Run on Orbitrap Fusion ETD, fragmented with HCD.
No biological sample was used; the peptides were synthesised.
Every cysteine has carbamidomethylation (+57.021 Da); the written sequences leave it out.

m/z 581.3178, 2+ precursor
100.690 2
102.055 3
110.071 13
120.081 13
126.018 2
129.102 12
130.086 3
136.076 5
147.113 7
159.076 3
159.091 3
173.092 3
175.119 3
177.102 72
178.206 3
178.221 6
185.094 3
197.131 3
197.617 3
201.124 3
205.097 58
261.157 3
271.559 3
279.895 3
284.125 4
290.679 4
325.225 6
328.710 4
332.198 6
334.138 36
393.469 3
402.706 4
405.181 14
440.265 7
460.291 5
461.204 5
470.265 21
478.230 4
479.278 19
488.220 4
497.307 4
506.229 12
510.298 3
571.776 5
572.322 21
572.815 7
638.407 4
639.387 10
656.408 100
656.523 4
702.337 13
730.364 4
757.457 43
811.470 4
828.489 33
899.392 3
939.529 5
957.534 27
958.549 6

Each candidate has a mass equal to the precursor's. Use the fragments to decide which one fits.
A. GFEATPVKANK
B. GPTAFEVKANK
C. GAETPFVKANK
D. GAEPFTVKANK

A fits best. b and y ions matched: 15 for A, 5 for B, 5 for C and 5 for D.

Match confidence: 0.99
Peak annotations:
147.113  y1
261.157  y2
332.198  y3
460.291  y4
656.408  y6
328.710  y6++
757.457  y7
828.489  y8
957.534  y9
479.278  y9++
205.097  b2
334.138  b3
405.181  b4
506.229  b5
702.337  b7
129.102  y1-H2O
130.086  y1-NH3
639.387  y6-NH3
811.470  y8-NH3
939.529  y9-H2O
470.265  y9-H2O++
488.220  b5-H2O
177.102  a2
478.230  a5
572.322  precursor-H2O++
572.815  precursor-NH3++
173.092  internal AT
197.131  internal PV
325.225  internal PVK
510.298  internal PVKAN
102.055  imm E
120.081  imm F
958.549  y9 iso1